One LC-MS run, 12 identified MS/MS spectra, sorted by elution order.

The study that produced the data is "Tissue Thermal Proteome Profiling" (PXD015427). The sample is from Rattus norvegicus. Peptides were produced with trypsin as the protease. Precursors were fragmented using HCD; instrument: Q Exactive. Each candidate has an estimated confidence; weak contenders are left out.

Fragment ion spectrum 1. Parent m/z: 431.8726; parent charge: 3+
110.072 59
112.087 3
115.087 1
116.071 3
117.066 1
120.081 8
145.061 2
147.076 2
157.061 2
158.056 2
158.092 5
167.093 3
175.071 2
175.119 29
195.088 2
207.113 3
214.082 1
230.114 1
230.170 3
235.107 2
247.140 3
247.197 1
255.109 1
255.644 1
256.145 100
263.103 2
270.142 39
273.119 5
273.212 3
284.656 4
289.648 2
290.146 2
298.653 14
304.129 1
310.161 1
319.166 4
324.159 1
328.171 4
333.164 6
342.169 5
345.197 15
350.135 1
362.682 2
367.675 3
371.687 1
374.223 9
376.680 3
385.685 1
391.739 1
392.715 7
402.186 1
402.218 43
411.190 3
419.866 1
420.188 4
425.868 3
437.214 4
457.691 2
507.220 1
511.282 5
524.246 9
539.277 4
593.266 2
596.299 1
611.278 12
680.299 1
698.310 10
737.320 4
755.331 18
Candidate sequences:
- [+229.1629]-DGHGSSSFDR: almost certain, 99%
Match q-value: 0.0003
Peak assignments: H immonium (110.072), R-NH3 immonium (112.087), GS-CO internal (117.066), F immonium (120.081), GS internal (145.061), SS-CO internal (147.076), SS-H2O internal (157.061), y1-NH3 (158.092), GH-CO internal (167.093), SS internal (175.071), y1 (175.119), GH internal (195.088), SF-CO internal (207.113), tag ion (230.170), SF internal (235.107), FD internal (263.103), b3++ (270.142), y2-NH3 (273.119), b4-H2O++ (289.648), y2 (290.146), b4++ (298.653), b5-H2O++ (333.164), b5++ (342.169), b1 (345.197), SFD internal (350.135), a2 (374.223), b6-H2O++ (376.680), b6++ (385.685), b2 (402.218), y3-NH3 (420.188), precursor-H2O+++ (425.868), y3 (437.214), y4-NH3 (507.220), a3 (511.282), y4 (524.246), b3 (539.277), y5-H2O (593.266), b4 (596.299), y5 (611.278), y6-H2O (680.299), y6 (698.310), y7-H2O (737.320), y7 (755.331)

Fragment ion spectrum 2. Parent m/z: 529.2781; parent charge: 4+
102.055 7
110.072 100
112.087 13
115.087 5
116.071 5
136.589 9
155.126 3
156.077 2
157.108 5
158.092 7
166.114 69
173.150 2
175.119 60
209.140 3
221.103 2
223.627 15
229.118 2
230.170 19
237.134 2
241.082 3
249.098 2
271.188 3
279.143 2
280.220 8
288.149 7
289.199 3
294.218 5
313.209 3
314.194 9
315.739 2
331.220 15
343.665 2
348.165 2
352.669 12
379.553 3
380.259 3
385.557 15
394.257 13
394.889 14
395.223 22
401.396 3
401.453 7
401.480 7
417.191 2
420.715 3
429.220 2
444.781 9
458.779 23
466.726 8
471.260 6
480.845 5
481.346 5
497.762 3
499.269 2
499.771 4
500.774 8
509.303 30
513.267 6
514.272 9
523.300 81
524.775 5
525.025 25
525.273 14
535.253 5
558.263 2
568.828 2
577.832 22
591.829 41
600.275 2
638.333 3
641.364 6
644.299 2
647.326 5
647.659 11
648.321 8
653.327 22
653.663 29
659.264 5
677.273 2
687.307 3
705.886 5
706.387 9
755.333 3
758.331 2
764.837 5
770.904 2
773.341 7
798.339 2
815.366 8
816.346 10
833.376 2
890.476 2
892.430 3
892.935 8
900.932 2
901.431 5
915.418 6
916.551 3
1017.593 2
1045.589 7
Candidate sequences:
- [+229.1629]-K[+229.1629]AEEEHVEEEDRR: almost certain, 99%
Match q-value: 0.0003
Peak assignments: E immonium (102.055), H immonium (110.072), R-NH3 immonium (112.087), y1-H2O (157.108), y1-NH3 (158.092), y2++ (166.114), y1 (175.119), HV-CO internal (209.140), y3++ (223.627), VE internal (229.118), tag ion (230.170), HV internal (237.134), y4-H2O++ (279.143), y4++ (288.149), b1++ (294.218), y2-H2O (313.209), y2-NH3 (314.194), y2 (331.220), y5-H2O++ (343.665), y5++ (352.669), b3++ (394.257), b6+++ (394.889), y6++ (417.191), y3-NH3 (429.220), b4++ (458.779), y7++ (466.726), b5++ (523.300), precursor-H2O++++ (524.775), precursor-NH3++++ (525.025), precursor-NH3++++ 13C (525.273), y8++ (535.253), y4-NH3 (558.263), b6++ (591.829), b7++ (641.364), b12+++ (647.326), b12+++ 13C (647.659), y5-NH3 (687.307), b8++ (705.886), b8++ 13C (706.387), y12-H2O++ (755.333), y6-H2O (815.366), y6-NH3 (816.346), y6 (833.376), y7-NH3 (915.418), b4 (916.551), a5 (1017.593), b5 (1045.589)

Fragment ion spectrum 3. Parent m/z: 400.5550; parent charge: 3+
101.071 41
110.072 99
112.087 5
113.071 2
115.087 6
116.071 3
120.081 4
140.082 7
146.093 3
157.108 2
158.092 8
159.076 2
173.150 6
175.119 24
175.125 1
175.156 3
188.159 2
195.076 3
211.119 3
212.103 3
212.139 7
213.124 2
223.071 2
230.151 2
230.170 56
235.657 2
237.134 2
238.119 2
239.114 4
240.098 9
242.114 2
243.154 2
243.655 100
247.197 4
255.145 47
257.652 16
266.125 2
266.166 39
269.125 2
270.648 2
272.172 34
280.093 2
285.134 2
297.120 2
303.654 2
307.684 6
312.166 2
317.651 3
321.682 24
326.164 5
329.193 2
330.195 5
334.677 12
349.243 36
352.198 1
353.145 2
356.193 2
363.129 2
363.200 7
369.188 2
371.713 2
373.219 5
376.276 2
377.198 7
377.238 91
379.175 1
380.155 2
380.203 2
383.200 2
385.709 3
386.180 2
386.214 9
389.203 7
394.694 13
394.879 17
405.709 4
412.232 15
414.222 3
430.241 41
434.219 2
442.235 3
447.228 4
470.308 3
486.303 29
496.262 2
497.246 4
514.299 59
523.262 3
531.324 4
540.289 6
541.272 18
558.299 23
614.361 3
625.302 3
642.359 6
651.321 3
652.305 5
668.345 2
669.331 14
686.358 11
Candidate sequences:
- [+229.1629]-FHQQGTPR: almost certain, 99%
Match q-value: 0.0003
Peak assignments: Q immonium (101.071), H immonium (110.072), R-NH3 immonium (112.087), F immonium (120.081), y1-H2O (157.108), y1-NH3 (158.092), GT internal (159.076), y1 (175.119), tag ion (230.170), y2-NH3 (255.145), b2++ (257.652), HQ internal (266.125), y5-H2O++ (270.648), y2 (272.172), b3++ (321.682), y6-H2O++ (334.677), a1 (349.243), y3-NH3 (356.193), y3 (373.219), b4-NH3++ (377.198), b1 (377.238), b4++ (385.709), precursor-NH3+++ (394.879), b5-NH3++ (405.709), y4-H2O (412.232), b5++ (414.222), y4 (430.241), a2 (486.303), b2 (514.299), y5-H2O (540.289), y5-NH3 (541.272), y5 (558.299), a3 (614.361), b3 (642.359), y6-H2O (668.345), y6-NH3 (669.331), y6 (686.358)

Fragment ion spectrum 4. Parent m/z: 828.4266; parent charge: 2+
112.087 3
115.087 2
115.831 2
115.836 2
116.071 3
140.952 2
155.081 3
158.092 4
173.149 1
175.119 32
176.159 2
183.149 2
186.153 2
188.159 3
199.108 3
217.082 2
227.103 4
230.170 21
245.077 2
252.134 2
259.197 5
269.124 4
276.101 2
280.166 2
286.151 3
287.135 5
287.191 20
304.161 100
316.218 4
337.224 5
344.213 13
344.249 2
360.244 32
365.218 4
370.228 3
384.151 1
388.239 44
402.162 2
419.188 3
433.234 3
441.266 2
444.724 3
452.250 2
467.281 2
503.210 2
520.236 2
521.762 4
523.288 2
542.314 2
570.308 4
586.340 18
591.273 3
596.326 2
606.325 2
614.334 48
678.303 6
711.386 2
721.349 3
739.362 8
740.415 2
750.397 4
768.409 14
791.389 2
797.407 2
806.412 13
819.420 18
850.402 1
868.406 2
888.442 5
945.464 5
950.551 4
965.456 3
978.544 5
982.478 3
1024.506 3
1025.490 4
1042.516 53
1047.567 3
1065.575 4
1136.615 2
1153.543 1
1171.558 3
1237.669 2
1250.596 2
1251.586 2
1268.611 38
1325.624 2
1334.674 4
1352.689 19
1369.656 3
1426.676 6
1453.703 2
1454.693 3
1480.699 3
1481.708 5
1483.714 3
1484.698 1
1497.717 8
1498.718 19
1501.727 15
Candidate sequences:
- [+229.1629]-GTPEPGPLSATDER: almost certain, 99%
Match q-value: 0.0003
Peak assignments: R-NH3 immonium (112.087), PG internal (155.081), y1-NH3 (158.092), y1 (175.119), TP internal (199.108), TD internal (217.082), PE internal (227.103), tag ion (230.170), DE internal (245.077), PGP internal (252.134), a1 (259.197), y2-H2O (286.151), y2-NH3 (287.135), b1 (287.191), y2 (304.161), a2 (360.244), PGPL internal (365.218), b2-H2O (370.228), b2 (388.239), y3-NH3 (402.162), y3 (419.188), y8++ (444.724), PGPLS internal (452.250), b3-H2O (467.281), y4-NH3 (503.210), y4 (520.236), y10++ (521.762), PGPLSA internal (523.288), a4 (586.340), y5 (591.273), b4-H2O (596.326), b4 (614.334), y6 (678.303), b5 (711.386), a6 (740.415), b6-H2O (750.397), b6 (768.409), y7 (791.389), precursor-H2O++ (819.420), y8 (888.442), y9 (945.464), a8 (950.551), b8 (978.544), y10-H2O (1024.506), y10-NH3 (1025.490), y10 (1042.516), b9-H2O (1047.567), b9 (1065.575), b10 (1136.615), y11-H2O (1153.543), y11 (1171.558), b11 (1237.669), y12-H2O (1250.596), y12-NH3 (1251.586), y12 (1268.611), b12-H2O (1334.674), b12 (1352.689), y13 (1369.656)

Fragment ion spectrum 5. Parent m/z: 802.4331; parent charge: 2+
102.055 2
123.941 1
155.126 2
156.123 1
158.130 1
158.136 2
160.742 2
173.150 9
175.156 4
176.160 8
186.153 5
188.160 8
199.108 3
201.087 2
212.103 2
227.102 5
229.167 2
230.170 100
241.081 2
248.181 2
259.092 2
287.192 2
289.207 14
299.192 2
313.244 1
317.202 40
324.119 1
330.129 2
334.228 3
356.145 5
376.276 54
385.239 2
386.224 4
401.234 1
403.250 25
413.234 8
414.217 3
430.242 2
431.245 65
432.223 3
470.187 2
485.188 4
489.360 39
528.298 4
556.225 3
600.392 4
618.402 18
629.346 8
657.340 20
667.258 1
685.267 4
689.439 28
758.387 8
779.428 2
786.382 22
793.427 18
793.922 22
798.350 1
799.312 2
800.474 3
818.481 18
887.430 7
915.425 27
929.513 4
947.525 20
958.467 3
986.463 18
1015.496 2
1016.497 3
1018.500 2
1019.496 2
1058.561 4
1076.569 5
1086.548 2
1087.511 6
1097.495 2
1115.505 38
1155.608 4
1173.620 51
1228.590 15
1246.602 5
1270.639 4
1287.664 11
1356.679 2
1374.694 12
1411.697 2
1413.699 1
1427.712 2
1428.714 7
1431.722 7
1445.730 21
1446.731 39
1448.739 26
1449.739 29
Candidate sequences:
- [+229.1629]-SNPEEEAELK[+229.1629]: almost certain, 99%
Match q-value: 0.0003
Peak assignments: E immonium (102.055), PE-CO internal (199.108), EA internal (201.087), NP internal (212.103), PE internal (227.102), tag ion (230.170), EE-H2O internal (241.081), EE internal (259.092), a1 (289.207), b1 (317.202), EEA internal (330.129), PEE internal (356.145), y1 (376.276), y5-NH3++ (401.234), a2 (403.250), b2-H2O (413.234), b2-NH3 (414.217), b2 (431.245), NPEE internal (470.187), PEEE internal (485.188), y2 (489.360), b3 (528.298), PEEEA internal (556.225), y3-H2O (600.392), y3 (618.402), a4 (629.346), b4 (657.340), PEEEAE internal (685.267), y4 (689.439), a5 (758.387), b5 (786.382), precursor-H2O++ (793.427), precursor-NH3++ (793.922), y5-H2O (800.474), y5 (818.481), a6 (887.430), b6 (915.425), y6-H2O (929.513), y6 (947.525), a7 (958.467), b7 (986.463), y7-H2O (1058.561), y7 (1076.569), a8 (1087.511), b8-H2O (1097.495), b8 (1115.505), y8-H2O (1155.608), y8 (1173.620), b9 (1228.590), y9-NH3 (1270.639), y9 (1287.664)

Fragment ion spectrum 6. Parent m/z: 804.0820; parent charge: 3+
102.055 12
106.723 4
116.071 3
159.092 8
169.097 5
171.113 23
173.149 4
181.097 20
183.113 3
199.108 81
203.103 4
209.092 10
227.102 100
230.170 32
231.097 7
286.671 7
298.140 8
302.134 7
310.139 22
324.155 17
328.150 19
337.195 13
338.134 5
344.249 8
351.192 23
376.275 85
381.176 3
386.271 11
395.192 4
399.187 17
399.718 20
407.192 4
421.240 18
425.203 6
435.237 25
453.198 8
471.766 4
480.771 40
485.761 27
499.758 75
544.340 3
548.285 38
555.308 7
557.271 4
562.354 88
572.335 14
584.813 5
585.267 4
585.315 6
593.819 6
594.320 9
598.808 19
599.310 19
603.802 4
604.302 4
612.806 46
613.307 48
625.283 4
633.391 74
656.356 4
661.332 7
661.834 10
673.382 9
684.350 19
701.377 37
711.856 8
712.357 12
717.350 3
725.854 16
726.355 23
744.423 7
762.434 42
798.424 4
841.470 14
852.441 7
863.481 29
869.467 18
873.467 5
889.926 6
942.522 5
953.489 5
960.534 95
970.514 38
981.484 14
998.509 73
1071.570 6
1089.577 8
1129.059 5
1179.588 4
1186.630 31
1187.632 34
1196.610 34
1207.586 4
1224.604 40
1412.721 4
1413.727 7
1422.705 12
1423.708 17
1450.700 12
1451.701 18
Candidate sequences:
- [+229.1629]-RGEEPAEPEPEPTEAWK[+229.1629]: almost certain, 99%
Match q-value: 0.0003
Peak assignments: E immonium (102.055), W immonium (159.092), PA internal (169.097), PT-CO internal (171.113), PT-H2O internal (181.097), PT internal (199.108), TE-CO internal (203.103), EP-H2O internal (209.092), EP internal (227.102), tag ion (230.170), TE internal (231.097), b3++ (286.671), EPA internal (298.140), TEA internal (302.134), EPT-H2O internal (310.139), PEP internal (324.155), EPT internal (328.150), b4++ (351.192), y1 (376.275), b1 (386.271), PAEP internal (395.192), PTEA internal (399.187), b5++ (399.718), PEPT internal (425.203), b6++ (435.237), EPEP internal (453.198), y6-H2O++ (471.766), y6++ (480.771), b7++ (499.758), a3 (544.340), b8++ (548.285), b3-NH3 (555.308), y2 (562.354), b3 (572.335), y8-H2O++ (584.813), PTEAW internal (585.267), y8-H2O++ 13C (585.315), y8++ (593.819), y8++ 13C (594.320), b9-H2O++ (603.802), b9-H2O++ 13C (604.302), b9++ (612.806), b9++ 13C (613.307), PEPTEA internal (625.283), y3 (633.391), b10++ (661.332), b10++ 13C (661.834), a4 (673.382), b4-NH3 (684.350), b4 (701.377), b11++ (725.854), b11++ 13C (726.355), y4-H2O (744.423), y4 (762.434), b5 (798.424), a6 (841.470), b6-NH3 (852.441), y5 (863.481), b6 (869.467), y6-H2O (942.522), y6 (960.534), a7 (970.514), b7-NH3 (981.484), b7 (998.509), y7-H2O (1071.570), y7 (1089.577), y8 (1186.630), y8 13C (1187.632), a9 (1196.610), b9-NH3 (1207.586), b9 (1224.604), y10 (1412.721), y10 13C (1413.727), a11 (1422.705), a11 13C (1423.708), b11 (1450.700), b11 13C (1451.701)

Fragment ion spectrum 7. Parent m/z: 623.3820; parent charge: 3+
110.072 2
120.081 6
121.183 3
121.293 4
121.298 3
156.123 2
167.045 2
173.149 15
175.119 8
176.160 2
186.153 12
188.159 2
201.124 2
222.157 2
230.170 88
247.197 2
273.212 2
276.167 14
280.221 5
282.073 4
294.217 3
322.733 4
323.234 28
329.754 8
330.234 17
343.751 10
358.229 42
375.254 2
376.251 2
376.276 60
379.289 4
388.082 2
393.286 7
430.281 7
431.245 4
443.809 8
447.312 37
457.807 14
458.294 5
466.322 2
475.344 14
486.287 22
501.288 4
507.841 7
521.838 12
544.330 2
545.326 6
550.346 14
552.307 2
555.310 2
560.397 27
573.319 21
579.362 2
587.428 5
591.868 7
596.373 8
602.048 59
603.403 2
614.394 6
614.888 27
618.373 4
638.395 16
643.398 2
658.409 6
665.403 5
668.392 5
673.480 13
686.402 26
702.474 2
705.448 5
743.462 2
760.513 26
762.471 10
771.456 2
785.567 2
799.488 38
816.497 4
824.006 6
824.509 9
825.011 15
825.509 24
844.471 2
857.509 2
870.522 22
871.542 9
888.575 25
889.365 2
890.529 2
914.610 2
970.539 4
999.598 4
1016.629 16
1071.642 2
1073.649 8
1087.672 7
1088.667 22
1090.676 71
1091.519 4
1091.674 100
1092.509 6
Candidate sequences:
- [+229.1629]-K[+229.1629]VVEQGM[+15.9949]FVK[+229.1629]: highly likely, 90%
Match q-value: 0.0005
Peak assignments: F immonium (120.081), tag ion (230.170), b1++ (294.217), b2++ (343.751), y1 (376.276), b3++ (393.286), b4++ (457.807), y2 (475.344), b5++ (521.838), b6++ (550.346), b1 (587.428), precursor-CH4SO+++ (602.048), y4-CH4SO (705.448), y5-CH4SO (762.471), b3 (785.567), y6-CH4SO (890.529), b4 (914.610)

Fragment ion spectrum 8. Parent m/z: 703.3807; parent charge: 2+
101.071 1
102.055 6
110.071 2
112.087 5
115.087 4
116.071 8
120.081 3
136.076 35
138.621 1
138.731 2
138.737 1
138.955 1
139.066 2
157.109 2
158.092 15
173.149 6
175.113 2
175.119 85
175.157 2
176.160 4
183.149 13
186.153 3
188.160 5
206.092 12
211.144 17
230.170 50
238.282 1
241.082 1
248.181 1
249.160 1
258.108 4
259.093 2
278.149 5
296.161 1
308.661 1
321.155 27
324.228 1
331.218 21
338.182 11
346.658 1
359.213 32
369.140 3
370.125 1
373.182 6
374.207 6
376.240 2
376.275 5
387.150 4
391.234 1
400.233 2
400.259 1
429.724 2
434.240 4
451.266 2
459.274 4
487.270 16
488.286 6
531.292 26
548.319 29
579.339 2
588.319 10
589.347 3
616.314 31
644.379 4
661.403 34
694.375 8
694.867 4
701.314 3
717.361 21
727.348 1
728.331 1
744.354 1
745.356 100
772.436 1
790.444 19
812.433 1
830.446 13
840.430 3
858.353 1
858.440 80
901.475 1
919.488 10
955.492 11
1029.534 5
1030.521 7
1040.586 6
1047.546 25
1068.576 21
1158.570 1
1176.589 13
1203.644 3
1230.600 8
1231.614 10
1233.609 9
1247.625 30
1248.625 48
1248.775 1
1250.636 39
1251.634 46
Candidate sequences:
- [+229.1629]-EQEELPLYR: almost certain, 99%
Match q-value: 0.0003
Peak assignments: Q immonium (101.071), E immonium (102.055), R-NH3 immonium (112.087), Y immonium (136.076), y1-H2O (157.109), y1-NH3 (158.092), y1 (175.119), LP-CO internal (183.149), LP internal (211.144), tag ion (230.170), EE-H2O internal (241.082), QE internal (258.108), EE internal (259.093), y2-NH3 (321.155), LPL internal (324.228), a1 (331.218), y2 (338.182), b1 (359.213), QEE-H2O internal (369.140), PLY internal (374.207), QEE internal (387.150), y3-NH3 (434.240), y3 (451.266), a2 (459.274), b2 (487.270), y4-NH3 (531.292), y4 (548.319), a3 (588.319), b3 (616.314), y5-NH3 (644.379), y5 (661.403), precursor-H2O++ (694.375), precursor-NH3++ (694.867), a4 (717.361), b4-H2O (727.348), b4-NH3 (728.331), b4 (745.356), y6-H2O (772.436), y6 (790.444), a5 (830.446), b5-H2O (840.430), b5 (858.440), y7-H2O (901.475), y7 (919.488), b6 (955.492), y8-H2O (1029.534), y8-NH3 (1030.521), a7 (1040.586), y8 (1047.546), b7 (1068.576)

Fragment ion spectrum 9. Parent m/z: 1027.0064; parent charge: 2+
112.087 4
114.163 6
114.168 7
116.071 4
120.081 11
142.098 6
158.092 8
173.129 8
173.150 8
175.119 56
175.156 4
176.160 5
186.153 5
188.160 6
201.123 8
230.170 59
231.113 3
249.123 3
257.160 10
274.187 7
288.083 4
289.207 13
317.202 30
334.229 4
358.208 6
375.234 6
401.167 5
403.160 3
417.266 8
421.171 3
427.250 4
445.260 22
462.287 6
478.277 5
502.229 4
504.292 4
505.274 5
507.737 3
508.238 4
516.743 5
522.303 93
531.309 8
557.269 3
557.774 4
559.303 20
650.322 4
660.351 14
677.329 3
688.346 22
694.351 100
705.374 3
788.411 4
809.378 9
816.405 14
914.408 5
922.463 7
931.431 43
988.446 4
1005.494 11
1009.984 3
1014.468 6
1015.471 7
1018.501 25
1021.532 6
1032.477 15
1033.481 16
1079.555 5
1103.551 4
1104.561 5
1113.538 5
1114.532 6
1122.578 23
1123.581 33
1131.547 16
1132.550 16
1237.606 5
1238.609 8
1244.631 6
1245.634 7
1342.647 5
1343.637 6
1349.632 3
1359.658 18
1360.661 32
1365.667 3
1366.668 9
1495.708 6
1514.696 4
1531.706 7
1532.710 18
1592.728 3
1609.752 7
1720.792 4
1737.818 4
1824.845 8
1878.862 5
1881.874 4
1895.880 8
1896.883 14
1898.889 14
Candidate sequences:
- [+229.1629]-SQNEQDTVLDGDFTVR: almost certain, 99%
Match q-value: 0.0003
Peak assignments: R-NH3 immonium (112.087), F immonium (120.081), y1-NH3 (158.092), TV-CO internal (173.129), y1 (175.119), TV internal (201.123), tag ion (230.170), FT-H2O internal (231.113), FT internal (249.123), y2-NH3 (257.160), y2 (274.187), DGD internal (288.083), a1 (289.207), b1 (317.202), y3-NH3 (358.208), y3 (375.234), LDGD internal (401.167), a2 (417.266), GDFT internal (421.171), b2-H2O (427.250), b2 (445.260), y4-H2O (504.292), y4-NH3 (505.274), y4 (522.303), a3 (531.309), b3 (559.303), a4 (660.351), y6-NH3 (677.329), b4 (688.346), y6 (694.351), a5 (788.411), y7 (809.378), b5 (816.405), b6-NH3 (914.408), y8 (922.463), b6 (931.431), b7-H2O (1014.468), b7-H2O 13C (1015.471), y9 (1021.532), b7 (1032.477), b7 13C (1033.481), a8 (1103.551), y10-H2O (1104.561), b8-H2O (1113.538), b8-H2O 13C (1114.532), y10 (1122.578), b8 (1131.547), b8 13C (1132.550), y11 (1237.606), b9 (1244.631), b9 13C (1245.634), b10 (1359.658), y12 (1365.667), b12 (1531.706)

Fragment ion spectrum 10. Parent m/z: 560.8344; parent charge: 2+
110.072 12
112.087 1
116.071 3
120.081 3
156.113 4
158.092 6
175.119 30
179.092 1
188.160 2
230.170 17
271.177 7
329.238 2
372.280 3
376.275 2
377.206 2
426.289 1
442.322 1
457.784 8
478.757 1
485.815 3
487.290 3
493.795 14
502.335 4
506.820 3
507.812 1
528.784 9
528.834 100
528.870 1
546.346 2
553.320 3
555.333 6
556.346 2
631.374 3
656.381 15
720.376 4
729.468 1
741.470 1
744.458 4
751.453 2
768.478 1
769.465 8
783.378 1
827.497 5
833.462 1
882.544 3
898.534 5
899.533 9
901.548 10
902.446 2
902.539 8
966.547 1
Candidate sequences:
- [+229.1629]-M[+15.9949]LETILR: almost certain, 98%
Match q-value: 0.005
Peak assignments: R-NH3 immonium (112.087), y1-NH3 (158.092), y1 (175.119), tag ion (230.170), y2-NH3 (271.177), b1 (377.206), b2-CH4SO (426.289), y4 (502.335), precursor-CH4SO++ (528.834), b3-CH4SO (555.333), y5 (631.374), b4-CH4SO (656.381), b4 (720.376), y6 (744.458), b5-CH4SO (769.465), b5 (833.462), b6-CH4SO (882.544)

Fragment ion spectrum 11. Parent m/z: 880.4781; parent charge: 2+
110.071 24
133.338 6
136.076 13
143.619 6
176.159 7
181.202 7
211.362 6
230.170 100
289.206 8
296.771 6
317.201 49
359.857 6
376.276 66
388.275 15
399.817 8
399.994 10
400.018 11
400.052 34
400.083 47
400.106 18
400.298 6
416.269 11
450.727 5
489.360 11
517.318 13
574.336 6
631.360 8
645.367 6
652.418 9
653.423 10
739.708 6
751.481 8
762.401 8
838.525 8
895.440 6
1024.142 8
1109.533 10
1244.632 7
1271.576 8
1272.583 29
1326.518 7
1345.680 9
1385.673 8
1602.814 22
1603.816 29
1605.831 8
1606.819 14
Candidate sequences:
- [+229.1629]-SVTGGMC[+57.0215]SVYLK[+229.1629]: almost certain, 99%
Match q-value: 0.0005
Peak assignments: Y immonium (136.076), tag ion (230.170), a1 (289.206), b1 (317.201), y1 (376.276), a2 (388.275), b2 (416.269), y2 (489.360), b3 (517.318), b4 (574.336), b5 (631.360), y3 (652.418), y4 (751.481), b6 (762.401), y5 (838.525)

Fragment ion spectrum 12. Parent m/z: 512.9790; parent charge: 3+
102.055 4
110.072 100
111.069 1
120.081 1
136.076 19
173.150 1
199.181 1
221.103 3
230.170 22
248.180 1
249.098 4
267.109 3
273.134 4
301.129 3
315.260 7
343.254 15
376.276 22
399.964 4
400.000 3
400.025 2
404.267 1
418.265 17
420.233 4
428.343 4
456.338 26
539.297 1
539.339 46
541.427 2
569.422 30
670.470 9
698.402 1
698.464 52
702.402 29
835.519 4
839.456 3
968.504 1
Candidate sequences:
- [+229.1629]-ILLEHYYK[+229.1629]: almost certain, 99%
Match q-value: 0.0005
Peak assignments: E immonium (102.055), H immonium (110.072), Y immonium (136.076), tag ion (230.170), EH-H2O internal (249.098), EH internal (267.109), HY-CO internal (273.134), HY internal (301.129), a1 (315.260), b1 (343.254), y1 (376.276), b5++ (418.265), y4++ (420.233), a2 (428.343), b2 (456.338), y2 (539.339), a3 (541.427), b3 (569.422), a4 (670.470), b4 (698.464), y3 (702.402), b5 (835.519), y4 (839.456), y5 (968.504)